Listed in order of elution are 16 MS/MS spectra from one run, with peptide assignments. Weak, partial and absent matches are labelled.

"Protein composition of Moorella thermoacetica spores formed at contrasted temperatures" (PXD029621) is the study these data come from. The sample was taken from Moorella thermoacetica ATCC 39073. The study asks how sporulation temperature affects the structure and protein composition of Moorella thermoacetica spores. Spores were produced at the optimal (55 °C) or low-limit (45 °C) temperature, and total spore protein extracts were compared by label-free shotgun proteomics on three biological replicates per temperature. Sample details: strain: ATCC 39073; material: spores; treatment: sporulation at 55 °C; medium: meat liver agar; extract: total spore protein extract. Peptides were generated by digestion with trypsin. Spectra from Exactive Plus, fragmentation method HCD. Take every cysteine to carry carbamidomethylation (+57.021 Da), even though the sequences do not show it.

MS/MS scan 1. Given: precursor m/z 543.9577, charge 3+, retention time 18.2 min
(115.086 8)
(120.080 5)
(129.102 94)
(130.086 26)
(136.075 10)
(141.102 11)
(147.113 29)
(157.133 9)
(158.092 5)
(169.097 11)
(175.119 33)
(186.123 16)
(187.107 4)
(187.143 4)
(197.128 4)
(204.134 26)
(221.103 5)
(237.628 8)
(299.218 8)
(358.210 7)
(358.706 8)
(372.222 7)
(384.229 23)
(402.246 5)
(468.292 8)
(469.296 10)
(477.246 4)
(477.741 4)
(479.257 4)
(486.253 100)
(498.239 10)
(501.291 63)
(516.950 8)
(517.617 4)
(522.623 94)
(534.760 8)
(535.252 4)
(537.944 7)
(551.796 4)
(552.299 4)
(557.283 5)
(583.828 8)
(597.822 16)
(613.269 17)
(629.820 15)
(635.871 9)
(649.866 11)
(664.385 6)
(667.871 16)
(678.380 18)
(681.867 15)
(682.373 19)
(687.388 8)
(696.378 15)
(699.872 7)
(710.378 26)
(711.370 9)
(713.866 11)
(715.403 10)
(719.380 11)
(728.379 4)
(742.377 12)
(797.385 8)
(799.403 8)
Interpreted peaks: y1-H2O at 129.102; y1-NH3 at 130.086; y1 at 147.113; y2-H2O at 186.123; y2-NH3 at 187.107; y2 at 204.134; b4++ at 237.628; a3 at 299.218; y4 at 372.222; y8++ at 384.229; prec-CH4SO+++ at 522.623; b5-CH4SO at 557.283; b11++ at 629.820; b13++ at 713.866; y14-H2O++ at 728.379; b14++ at 742.377
Best hit: RAVM[Oxidation]M[Oxidation]LEARPAPAGK
Match probability: 0.90
Molecular formula: C68H120N22O20S2 | Monoisotopic mass: 1628.8491 Da | Share of listed intensity explained: 39% | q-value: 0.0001 | Neutral mass: 1628.851 Da | Order taken from the database: R1-M4, M5-E7, A8-A11, P12-A13

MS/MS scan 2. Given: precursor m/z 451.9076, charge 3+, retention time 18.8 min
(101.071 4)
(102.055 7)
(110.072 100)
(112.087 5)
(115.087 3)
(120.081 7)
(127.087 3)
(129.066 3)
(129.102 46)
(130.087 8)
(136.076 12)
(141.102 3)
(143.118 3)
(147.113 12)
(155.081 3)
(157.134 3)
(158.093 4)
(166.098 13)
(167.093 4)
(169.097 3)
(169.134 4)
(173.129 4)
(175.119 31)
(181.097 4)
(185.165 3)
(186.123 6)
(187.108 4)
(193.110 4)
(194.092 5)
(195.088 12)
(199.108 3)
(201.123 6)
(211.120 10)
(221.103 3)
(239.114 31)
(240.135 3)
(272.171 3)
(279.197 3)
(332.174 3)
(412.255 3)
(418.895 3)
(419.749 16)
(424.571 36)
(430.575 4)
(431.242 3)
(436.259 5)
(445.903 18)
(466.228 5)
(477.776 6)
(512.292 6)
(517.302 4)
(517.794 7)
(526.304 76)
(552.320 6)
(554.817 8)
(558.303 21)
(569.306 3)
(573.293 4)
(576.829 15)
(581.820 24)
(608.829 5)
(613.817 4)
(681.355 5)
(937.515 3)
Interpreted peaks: immonium Q at 101.071; immonium E at 102.055; immonium H at 110.072; immonium R-NH3 at 112.087; y1-NH3 at 158.093; y1 at 175.119; a2 at 211.120; b2-H2O at 221.103; b2 at 239.114; y4++ at 279.197; prec-CH4SO+++ at 430.575; y7++ at 436.259; prec-H2O+++ at 445.903; y9-CH4SO++ at 526.304; y9++ at 558.303; y10-CH4SO++ at 576.829; y10++ at 608.829
Best hit: HTPM[Oxidation]GQEILRR
Match probability: 0.99
Molecular formula: C56H96N20O17S | Monoisotopic mass: 1352.6983 Da | Share of listed intensity explained: 50% | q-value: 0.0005 | Neutral mass: 1352.701 Da | Order taken from the database: P3-M4, G5-E7, I8-R10

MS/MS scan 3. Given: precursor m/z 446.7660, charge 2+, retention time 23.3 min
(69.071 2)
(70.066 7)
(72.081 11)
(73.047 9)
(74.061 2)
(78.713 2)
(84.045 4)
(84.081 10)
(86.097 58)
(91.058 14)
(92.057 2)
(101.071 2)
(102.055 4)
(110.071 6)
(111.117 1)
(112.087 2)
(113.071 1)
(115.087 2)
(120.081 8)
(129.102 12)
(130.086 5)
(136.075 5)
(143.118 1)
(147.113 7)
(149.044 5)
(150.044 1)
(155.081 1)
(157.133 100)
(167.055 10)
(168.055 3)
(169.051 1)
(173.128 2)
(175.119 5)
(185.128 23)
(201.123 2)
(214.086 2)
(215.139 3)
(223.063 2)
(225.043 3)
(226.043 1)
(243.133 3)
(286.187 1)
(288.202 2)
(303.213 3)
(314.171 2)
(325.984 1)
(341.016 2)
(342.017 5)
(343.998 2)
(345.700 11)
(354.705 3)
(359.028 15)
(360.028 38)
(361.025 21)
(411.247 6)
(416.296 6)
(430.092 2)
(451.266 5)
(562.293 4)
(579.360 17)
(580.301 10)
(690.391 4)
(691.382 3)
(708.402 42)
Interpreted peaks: immonium E-H2O at 84.045; immonium K-NH3 at 84.081; immonium L/I at 86.097; immonium E at 102.055; immonium R-NH3 at 112.087; y1-H2O at 129.102; y1-NH3 at 130.086; immonium Y at 136.075; y1 at 147.113; a2 at 157.133; b2 at 185.128; int. IE-CO at 215.139; int. IE at 243.133; y2-NH3 at 286.187; y2 at 303.213; b3 at 314.171; y5-H2O++ at 345.700; y5++ at 354.705; y6++ at 411.247; y3 at 416.296; int. EYLR at 562.293; y4 at 579.360; y5-H2O at 690.391; y5-NH3 at 691.382; y5 at 708.402
Best hit: AIEYLRK
Match probability: 0.99
Molecular formula: C41H69N11O11 | Monoisotopic mass: 891.5178 Da | Share of listed intensity explained: 61% | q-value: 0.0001 | Neutral mass: 891.517 Da | Order taken from the database: none

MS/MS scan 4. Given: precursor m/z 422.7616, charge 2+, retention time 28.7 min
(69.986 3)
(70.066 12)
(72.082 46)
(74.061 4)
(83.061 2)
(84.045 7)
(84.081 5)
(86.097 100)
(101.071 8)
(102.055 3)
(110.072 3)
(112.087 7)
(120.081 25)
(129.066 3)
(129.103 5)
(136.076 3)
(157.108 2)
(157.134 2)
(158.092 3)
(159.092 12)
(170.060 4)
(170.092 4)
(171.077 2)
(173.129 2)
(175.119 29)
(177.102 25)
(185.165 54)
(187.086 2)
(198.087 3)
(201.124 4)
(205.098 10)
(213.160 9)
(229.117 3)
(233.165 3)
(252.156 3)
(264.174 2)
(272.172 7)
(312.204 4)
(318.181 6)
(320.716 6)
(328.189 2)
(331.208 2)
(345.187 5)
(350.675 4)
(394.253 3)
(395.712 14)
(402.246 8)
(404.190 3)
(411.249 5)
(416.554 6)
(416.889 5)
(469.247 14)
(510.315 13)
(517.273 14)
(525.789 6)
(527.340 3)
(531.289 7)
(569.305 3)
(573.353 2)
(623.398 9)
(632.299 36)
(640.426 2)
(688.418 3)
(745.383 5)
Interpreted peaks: immonium P at 70.066; immonium V at 72.082; immonium L/I at 86.097; immonium R-NH3 at 112.087; immonium F at 120.081; y1-H2O at 157.108; y1-NH3 at 158.092; y1 at 175.119; a2 at 177.102; b2-H2O at 187.086; b2 at 205.098; y4++ at 264.174; y2 at 272.172; y5-NH3++ at 312.204; b3 at 318.181; y5++ at 320.716; y6++ at 394.253; y3-NH3 at 411.249; y4-NH3 at 510.315; y4 at 527.340; b5 at 573.353; y5-NH3 at 623.398; y5 at 640.426
Best hit: GFLVRPR
Match probability: 0.99
Molecular formula: C39H65N13O8 | Monoisotopic mass: 843.5079 Da | Share of listed intensity explained: 53% | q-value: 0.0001 | Neutral mass: 843.509 Da | Order taken from the database: V4-R5
Further peaks fit a co-eluting peptide: VIDLNDR/2 at m/z 422.73, with b2 at 213.160; b3 at 328.189; y3 at 404.190; y4 at 517.273; y5 at 632.299; y6 at 745.383

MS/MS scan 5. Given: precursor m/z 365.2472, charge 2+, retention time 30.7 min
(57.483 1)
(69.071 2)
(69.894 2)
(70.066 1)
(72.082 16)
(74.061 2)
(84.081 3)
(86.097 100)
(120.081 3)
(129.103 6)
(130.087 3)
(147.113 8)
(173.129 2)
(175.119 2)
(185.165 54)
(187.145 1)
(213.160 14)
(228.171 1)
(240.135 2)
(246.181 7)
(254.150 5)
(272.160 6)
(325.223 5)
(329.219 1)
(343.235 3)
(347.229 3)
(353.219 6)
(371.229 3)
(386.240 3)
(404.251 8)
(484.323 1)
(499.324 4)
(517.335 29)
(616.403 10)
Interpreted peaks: immonium V at 72.082; immonium T at 74.061; immonium K-NH3 at 84.081; immonium L/I at 86.097; y1-H2O at 129.103; y1-NH3 at 130.087; y1 at 147.113; a2 at 185.165; b2 at 213.160; y2-H2O at 228.171; y2 at 246.181; int. IGT-H2O at 254.150; int. IGT at 272.160; y3-H2O at 329.219; y3 at 347.229; int. VIGT at 371.229; y4-H2O at 386.240; y4 at 404.251; y5-H2O at 499.324; y5 at 517.335; y6 at 616.403
Best hit: IVIGTVK
Match probability: 0.70
Other candidates: IVLGTVK (confidence 0.30)
The I/L forms fit the peaks equally well.
Neutral mass: 728.480 Da

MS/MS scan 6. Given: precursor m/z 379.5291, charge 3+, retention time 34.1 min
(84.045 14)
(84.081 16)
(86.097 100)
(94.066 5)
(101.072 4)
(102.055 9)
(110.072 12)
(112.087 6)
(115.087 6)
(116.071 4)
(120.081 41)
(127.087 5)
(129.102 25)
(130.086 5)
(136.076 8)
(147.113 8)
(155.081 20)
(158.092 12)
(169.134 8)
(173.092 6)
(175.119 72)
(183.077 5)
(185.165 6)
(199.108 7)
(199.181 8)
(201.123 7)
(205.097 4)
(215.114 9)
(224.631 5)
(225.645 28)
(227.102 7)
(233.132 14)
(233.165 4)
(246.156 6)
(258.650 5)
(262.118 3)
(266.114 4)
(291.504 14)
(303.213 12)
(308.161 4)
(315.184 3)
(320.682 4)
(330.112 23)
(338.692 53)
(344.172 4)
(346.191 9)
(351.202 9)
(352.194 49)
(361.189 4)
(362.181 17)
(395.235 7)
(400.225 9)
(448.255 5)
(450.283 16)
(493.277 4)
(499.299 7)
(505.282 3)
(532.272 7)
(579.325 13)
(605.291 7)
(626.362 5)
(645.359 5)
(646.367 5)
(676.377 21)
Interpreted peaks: immonium E-H2O at 84.045; immonium K-NH3 at 84.081; immonium L/I at 86.097; a1 at 102.055; immonium R-NH3 at 112.087; immonium F at 120.081; y1-NH3 at 158.092; a2 at 173.092; y1 at 175.119; b2-H2O at 183.077; int. PE-CO at 199.108; y3++ at 225.645; int. PE at 227.102; y2 at 303.213; b3-H2O at 330.112; y5++ at 338.692; y6++ at 395.235; y3 at 450.283; y4 at 579.325; y5 at 676.377
Best hit: EAM[Oxidation]LPEFKR
Match probability: 0.99
Molecular formula: C50H81N13O15S | Monoisotopic mass: 1135.5696 Da | Share of listed intensity explained: 57% | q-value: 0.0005 | Neutral mass: 1135.565 Da | Order taken from the database: E1-M3

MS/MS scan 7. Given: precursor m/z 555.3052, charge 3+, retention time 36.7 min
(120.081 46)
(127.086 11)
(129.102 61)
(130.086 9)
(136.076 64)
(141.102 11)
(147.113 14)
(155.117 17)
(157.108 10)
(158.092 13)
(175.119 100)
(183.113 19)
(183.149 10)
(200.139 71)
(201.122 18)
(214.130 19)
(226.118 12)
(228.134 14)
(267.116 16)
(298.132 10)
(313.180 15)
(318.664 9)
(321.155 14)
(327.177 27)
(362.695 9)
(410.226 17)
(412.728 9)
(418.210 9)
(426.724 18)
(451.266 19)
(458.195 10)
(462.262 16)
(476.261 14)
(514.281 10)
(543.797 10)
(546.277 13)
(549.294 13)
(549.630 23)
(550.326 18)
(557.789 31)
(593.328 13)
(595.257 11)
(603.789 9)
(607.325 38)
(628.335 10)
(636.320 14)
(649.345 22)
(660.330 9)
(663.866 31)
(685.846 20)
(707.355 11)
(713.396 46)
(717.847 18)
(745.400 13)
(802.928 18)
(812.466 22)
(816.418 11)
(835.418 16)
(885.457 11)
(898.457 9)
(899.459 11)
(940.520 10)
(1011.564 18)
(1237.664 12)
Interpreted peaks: immonium Y at 136.076; b2++ at 157.108; y1-NH3 at 158.092; y1 at 175.119; int. QV-CO at 200.139; b3++ at 214.130; int. QV at 228.134; b5-NH3++ at 318.664; y2-NH3 at 321.155; b5++ at 327.177; b6++ at 362.695; b3-NH3 at 410.226; b7-NH3++ at 418.210; b7++ at 426.724; y3 at 451.266; b8++ at 476.261; prec-NH3+++ at 549.630; b9++ at 557.789; b10++ at 607.325; b5-NH3 at 636.320; b11++ at 663.866; b6-NH3 at 707.355; y5 at 713.396; b12++ at 745.400; y6 at 812.466; b7-NH3 at 835.418; y7 at 940.520; y8 at 1011.564; y10 at 1237.664
Best hit: RRNPEAQVYVLYR
Match probability: 0.99
Molecular formula: C74H118N24O20 | Monoisotopic mass: 1662.8954 Da | Share of listed intensity explained: 57% | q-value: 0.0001 | Neutral mass: 1662.894 Da | Order taken from the database: P4-E5

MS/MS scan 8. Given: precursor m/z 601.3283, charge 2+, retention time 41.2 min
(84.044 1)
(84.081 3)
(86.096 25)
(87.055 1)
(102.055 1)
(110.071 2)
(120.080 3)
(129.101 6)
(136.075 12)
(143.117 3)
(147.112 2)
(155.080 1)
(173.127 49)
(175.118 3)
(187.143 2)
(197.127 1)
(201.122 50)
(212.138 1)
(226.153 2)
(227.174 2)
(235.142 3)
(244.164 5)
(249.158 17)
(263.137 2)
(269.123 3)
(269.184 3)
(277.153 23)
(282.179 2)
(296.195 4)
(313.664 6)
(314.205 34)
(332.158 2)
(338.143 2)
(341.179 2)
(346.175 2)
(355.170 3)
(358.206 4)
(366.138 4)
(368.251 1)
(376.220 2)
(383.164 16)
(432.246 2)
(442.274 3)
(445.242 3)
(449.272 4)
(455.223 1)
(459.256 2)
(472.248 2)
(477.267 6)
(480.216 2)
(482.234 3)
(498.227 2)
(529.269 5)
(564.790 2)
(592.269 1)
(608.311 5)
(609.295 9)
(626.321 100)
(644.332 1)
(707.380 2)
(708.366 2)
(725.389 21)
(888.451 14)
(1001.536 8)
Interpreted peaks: immonium K-NH3 at 84.081; immonium L/I at 86.096; immonium N at 87.055; y1-H2O at 129.101; immonium Y at 136.075; y1 at 147.112; int. PG at 155.080; a2 at 173.127; int. VP at 197.127; b2 at 201.122; y2-H2O at 226.153; int. IL at 227.174; int. YV-CO at 235.142; y2 at 244.164; int. LY-CO at 249.158; int. YV at 263.137; int. PGN at 269.123; int. LY at 277.153; b3-H2O at 296.195; y6++ at 313.664; b3 at 314.205; y3-NH3 at 341.179; y3 at 358.206; int. LYV at 376.220; int. PGNN at 383.164; a4 at 449.272; y4-NH3 at 455.223; b4-H2O at 459.256; y4 at 472.248; b4 at 477.267; int. PGNNP at 480.216; y5 at 529.269; y6-NH3 at 609.295; y6 at 626.321; y7-NH3 at 708.366; y7 at 725.389; y8 at 888.451; y9 at 1001.536
Best hit: SILYVPGNNPK
Match probability: 0.90
Molecular formula: C55H88N14O16 | Monoisotopic mass: 1200.6503 Da | Share of listed intensity explained: 89% | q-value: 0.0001 | Protein match: Citrate lyase (Moth_0400, Q2RLF5) | Location: 6-16 | Neutral mass: 1200.642 Da | Order taken from the database: S1-I2

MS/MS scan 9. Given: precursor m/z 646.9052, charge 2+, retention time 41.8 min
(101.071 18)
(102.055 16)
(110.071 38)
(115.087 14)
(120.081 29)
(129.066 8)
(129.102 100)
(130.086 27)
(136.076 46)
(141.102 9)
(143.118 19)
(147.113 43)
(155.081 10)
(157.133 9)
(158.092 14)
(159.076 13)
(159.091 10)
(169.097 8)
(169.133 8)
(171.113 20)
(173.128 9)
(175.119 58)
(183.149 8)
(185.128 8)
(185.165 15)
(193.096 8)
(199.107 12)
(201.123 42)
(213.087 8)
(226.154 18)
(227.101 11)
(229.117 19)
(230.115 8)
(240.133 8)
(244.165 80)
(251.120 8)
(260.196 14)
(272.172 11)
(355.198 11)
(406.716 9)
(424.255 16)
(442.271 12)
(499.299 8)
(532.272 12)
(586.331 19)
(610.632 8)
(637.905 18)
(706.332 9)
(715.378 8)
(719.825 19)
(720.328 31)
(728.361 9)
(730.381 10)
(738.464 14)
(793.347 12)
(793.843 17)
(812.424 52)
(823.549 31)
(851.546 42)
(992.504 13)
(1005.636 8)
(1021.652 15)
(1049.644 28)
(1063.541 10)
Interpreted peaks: immonium Q at 101.071; y1-H2O at 129.102; y1-NH3 at 130.086; y1 at 147.113; y2-H2O at 226.154; y2 at 244.165; y4-H2O at 424.255; prec-H2O++ at 637.905; b7 at 738.464; a8 at 823.549; b8 at 851.546; a10 at 1021.652; b10 at 1049.644
Best hit: RVLLQAGIPTPK
Match probability: 0.90
Molecular formula: C59H105N17O15 | Monoisotopic mass: 1291.7976 Da | Share of listed intensity explained: 36% | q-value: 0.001 | Neutral mass: 1291.796 Da | Order taken from the database: R1-G7, P9-T10

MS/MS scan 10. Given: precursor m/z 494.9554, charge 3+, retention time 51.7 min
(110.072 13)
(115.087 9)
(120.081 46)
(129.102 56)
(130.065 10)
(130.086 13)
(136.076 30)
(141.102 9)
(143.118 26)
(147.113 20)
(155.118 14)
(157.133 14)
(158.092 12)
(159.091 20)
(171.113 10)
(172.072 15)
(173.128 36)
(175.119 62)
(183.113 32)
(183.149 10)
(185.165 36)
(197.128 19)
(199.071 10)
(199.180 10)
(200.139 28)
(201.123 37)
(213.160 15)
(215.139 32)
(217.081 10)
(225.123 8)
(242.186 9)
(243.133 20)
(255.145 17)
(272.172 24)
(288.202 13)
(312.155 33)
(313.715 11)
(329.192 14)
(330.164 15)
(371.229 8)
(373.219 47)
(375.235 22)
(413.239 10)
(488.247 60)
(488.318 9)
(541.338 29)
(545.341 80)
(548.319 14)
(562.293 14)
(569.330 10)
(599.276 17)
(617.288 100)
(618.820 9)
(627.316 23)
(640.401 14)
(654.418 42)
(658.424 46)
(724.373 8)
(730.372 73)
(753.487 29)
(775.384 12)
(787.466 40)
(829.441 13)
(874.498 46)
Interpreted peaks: y1-NH3 at 158.092; y1 at 175.119; b2 at 242.186; y2-NH3 at 255.145; y2 at 272.172; b3 at 371.229; y3 at 373.219; int. ELGI at 413.239; y4 at 488.247; b5 at 541.338; y5-H2O at 599.276; y5 at 617.288; b6 at 654.418; y6 at 730.372; b7 at 753.487; y7 at 829.441
Best hit: LKELGIVLEDTPR
Match probability: 0.99
Molecular formula: C66H115N17O21 | Monoisotopic mass: 1481.8453 Da | Share of listed intensity explained: 35% | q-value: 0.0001 | Neutral mass: 1481.844 Da | Order taken from the database: L1-K2, L4-G5

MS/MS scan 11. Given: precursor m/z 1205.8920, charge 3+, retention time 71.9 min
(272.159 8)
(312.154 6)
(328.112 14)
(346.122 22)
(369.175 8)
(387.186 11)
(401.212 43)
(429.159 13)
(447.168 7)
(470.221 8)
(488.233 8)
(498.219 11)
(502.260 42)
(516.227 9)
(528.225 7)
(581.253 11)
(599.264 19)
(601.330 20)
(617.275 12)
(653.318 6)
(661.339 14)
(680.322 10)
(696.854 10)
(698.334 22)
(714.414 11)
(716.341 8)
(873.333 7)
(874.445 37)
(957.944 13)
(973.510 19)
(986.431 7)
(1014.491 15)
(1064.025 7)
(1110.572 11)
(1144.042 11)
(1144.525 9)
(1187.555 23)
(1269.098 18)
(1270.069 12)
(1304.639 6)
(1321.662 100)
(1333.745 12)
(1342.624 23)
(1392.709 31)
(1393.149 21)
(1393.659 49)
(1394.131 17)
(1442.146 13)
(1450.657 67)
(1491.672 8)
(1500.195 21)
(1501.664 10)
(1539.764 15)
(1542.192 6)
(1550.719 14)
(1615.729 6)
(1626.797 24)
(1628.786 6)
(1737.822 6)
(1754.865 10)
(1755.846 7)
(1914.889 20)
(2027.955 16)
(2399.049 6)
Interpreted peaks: b3 at 272.159; int. TDE-H2O at 328.112; int. TDE at 346.122; b4-H2O at 369.175; b4 at 387.186; y3 at 401.212; int. TDET at 447.168; a5 at 488.233; b5-H2O at 498.219; y4 at 502.260; b5 at 516.227; b6-H2O at 599.264; y5 at 601.330; b6 at 617.275; y11++ at 661.339; y12++ at 696.854; b7-H2O at 698.334; y6 at 714.414; b7 at 716.341; y7 at 874.445; y16++ at 957.944; y8 at 973.510; y17++ at 1014.491; y18++ at 1064.025; y9 at 1110.572; y19++ at 1144.042; y20++ at 1187.555; y21++ at 1269.098; y11-NH3 at 1304.639; y11 at 1321.662; y22++ at 1342.624; y12 at 1392.709; y23++ at 1393.149; y23++ M+1 at 1393.659; y24-NH3++ at 1442.146; y24++ at 1450.657; y25-NH3++ at 1491.672; y25++ at 1500.195; y13 at 1539.764; y26-NH3++ at 1542.192; y26++ at 1550.719; y14 at 1626.797; y15-NH3 at 1737.822; y15 at 1754.865; y16 at 1914.889; y17 at 2027.955
Best hit: GLTDETVDTFYSCVLCQSFAPNHVCIVTPER
Match probability: 0.99
Molecular formula: C156H239N41O52S3 | Monoisotopic mass: 3614.6480 Da | Share of listed intensity explained: 85% | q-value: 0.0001 | Neutral mass: 3614.654 Da | Order taken from the database: G1-T3, P21-N22, P29-R31

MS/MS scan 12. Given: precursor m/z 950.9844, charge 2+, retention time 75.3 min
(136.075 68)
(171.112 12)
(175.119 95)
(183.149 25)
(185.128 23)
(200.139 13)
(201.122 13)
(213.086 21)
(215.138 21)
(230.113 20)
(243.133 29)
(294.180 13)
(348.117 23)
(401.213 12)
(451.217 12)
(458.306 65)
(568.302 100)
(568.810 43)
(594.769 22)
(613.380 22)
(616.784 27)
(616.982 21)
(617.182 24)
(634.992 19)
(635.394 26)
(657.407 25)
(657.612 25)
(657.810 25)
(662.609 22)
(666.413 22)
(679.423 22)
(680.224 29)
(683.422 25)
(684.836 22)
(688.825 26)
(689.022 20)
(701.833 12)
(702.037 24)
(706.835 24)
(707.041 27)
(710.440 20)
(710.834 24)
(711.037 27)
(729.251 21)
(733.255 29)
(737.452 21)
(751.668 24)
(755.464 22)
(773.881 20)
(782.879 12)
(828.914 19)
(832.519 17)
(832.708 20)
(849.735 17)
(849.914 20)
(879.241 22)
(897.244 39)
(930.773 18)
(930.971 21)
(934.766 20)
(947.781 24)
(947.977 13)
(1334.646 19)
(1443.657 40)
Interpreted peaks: y1 at 175.119; a3 at 294.180; b4 at 451.217; y4 at 458.306; y10++ at 568.302; y12-NH3 at 1334.646; b13 at 1443.657
Best hit: [Gln->pyro-Glu]-QPLEVTDMAGRFDVLAR
Match probability: 0.90
Molecular formula: C83H133N23O26S | Monoisotopic mass: 1899.9513 Da | Share of listed intensity explained: 21% | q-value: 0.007 | Neutral mass: 1899.954 Da | Order taken from the database: Q1-E4, V5-D7, M8-D13, V14-A16

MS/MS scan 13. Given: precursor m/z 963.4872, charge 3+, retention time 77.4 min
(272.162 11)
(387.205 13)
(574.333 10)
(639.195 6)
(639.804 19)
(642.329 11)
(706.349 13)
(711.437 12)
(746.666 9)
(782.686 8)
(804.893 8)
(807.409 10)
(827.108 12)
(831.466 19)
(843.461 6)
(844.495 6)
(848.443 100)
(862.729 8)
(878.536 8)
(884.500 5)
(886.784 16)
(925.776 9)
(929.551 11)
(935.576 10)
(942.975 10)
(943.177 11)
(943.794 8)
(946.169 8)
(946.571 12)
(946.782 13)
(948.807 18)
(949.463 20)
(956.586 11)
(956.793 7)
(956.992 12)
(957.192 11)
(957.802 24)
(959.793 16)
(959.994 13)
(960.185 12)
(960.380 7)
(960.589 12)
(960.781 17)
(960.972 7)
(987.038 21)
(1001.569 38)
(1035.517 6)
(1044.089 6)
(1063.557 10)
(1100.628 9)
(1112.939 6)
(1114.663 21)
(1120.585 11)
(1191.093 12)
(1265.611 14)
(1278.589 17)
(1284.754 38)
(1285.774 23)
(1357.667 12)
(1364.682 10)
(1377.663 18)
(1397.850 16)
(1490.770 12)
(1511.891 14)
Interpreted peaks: b12++ at 706.349; y22+++ at 848.443; y23+++ at 886.784; y17++ at 956.992; prec-NH3+++ at 957.802; y20++ at 1120.585; b21++ at 1191.093; b24++ at 1357.667
Best hit: TEDFRDLVHNLAMQVAASRPEYVAR
Match probability: 0.60
Other candidates: something else (confidence 0.40)
Neutral mass: 2887.440 Da

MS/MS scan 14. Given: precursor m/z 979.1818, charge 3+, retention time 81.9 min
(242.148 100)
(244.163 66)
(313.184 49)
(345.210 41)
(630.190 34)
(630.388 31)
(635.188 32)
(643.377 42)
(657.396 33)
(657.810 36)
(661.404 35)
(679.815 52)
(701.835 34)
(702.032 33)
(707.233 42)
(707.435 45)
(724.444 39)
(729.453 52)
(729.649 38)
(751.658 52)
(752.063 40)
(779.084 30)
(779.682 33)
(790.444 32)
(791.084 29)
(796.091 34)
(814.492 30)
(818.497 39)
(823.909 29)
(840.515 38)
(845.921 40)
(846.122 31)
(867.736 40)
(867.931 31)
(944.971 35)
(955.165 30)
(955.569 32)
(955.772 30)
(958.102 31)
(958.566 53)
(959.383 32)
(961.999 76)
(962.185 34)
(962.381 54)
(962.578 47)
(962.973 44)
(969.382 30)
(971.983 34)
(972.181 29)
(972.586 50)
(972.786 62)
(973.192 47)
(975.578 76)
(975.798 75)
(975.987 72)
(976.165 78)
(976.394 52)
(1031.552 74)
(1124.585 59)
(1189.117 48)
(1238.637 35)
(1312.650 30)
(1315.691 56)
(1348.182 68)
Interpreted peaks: b2 at 242.148; y2 at 244.163; b3 at 313.184; y3 at 345.210; y6 at 643.377; y7 at 790.444; y17++ at 1031.552; y18++ at 1124.585; y19++ at 1189.117; y20++ at 1238.637
Best hit: LQAM[Oxidation]VEWPLRYPELFQQFGLQTPK
Match probability: 0.90
Molecular formula: C138H207N33O36S | Monoisotopic mass: 2934.5102 Da | Share of listed intensity explained: 19% | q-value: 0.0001 | Neutral mass: 2934.524 Da | Order taken from the database: L1-Q2, P8-Q17, G19-Q21, P23-K24

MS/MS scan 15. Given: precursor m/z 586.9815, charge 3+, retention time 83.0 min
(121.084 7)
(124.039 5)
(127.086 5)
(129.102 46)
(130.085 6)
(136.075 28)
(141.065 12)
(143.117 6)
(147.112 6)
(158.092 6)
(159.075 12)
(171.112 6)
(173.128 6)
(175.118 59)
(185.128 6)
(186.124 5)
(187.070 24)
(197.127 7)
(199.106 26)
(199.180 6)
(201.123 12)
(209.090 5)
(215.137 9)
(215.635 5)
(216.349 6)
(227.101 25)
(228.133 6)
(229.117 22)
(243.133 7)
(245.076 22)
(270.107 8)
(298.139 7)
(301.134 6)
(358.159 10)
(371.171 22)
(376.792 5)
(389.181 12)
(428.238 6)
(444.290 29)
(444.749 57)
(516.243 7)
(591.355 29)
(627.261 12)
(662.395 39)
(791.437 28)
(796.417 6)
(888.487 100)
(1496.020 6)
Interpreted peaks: int. AV-CO at 143.117; y1-NH3 at 158.092; a2 at 159.075; int. AV at 171.112; y1 at 175.118; b2 at 187.070; int. TL-H2O at 197.127; int. PE-CO at 199.106; int. LD-CO at 201.123; int. PE-H2O at 209.090; int. TL at 215.137; int. PE at 227.101; int. LD at 229.117; int. EL at 243.133; int. DE at 245.076; b3-H2O at 270.107; int. PEA at 298.139; int. LDE at 358.159; y4 at 444.290; y8++ at 444.749; int. PEAFA at 516.243; y5 at 591.355; b6-H2O at 627.261; y6 at 662.395; y7 at 791.437; y8 at 888.487
Best hit: GETLDELLPEAFAVVR
Match probability: 0.90
Molecular formula: C79H127N19O26 | Monoisotopic mass: 1757.9200 Da | Share of listed intensity explained: 73% | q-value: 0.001 | Neutral mass: 1757.923 Da | Order taken from the database: G1-E2, T3-L8, A13-V15

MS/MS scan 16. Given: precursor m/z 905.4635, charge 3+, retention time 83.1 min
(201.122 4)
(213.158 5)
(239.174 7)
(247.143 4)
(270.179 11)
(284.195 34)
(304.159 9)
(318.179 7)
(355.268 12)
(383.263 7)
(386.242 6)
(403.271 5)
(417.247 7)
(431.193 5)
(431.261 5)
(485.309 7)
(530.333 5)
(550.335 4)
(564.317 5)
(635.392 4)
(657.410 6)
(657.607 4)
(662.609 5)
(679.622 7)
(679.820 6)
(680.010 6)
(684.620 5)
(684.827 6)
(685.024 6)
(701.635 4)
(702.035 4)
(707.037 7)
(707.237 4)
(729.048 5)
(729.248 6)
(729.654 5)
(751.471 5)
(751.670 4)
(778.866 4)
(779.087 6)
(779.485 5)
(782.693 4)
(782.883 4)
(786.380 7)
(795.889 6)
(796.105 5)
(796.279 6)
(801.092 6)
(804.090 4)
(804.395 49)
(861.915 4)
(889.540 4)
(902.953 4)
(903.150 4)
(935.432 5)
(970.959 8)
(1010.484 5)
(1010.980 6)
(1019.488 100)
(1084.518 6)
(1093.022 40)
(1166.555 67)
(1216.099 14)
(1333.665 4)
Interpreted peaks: int. IS at 201.122; int. LV at 213.158; int. VF at 247.143; int. GLV at 270.179; b3 at 284.195; y2 at 304.159; a4 at 355.268; b4 at 383.263; int. GLVF at 417.247; int. PAFD at 431.193; b5 at 530.333; y13-NH3++ at 795.889; y13++ at 804.395; y14++ at 861.915; y15++ at 935.432; y16++ at 970.959; y17-H2O++ at 1010.484; y17-NH3++ at 1010.980; y17++ at 1019.488; y18-NH3++ at 1084.518; y18++ at 1093.022; y19++ at 1166.555; y20++ at 1216.099
Best hit: LGLVFFPAFDWAISPTHPEREER
Match probability: 0.90
Molecular formula: C128H184N32O34 | Monoisotopic mass: 2713.3653 Da | Share of listed intensity explained: 66% | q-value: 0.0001 | Neutral mass: 2713.369 Da | Order taken from the database: L1-L3, W11-E21, E22-R23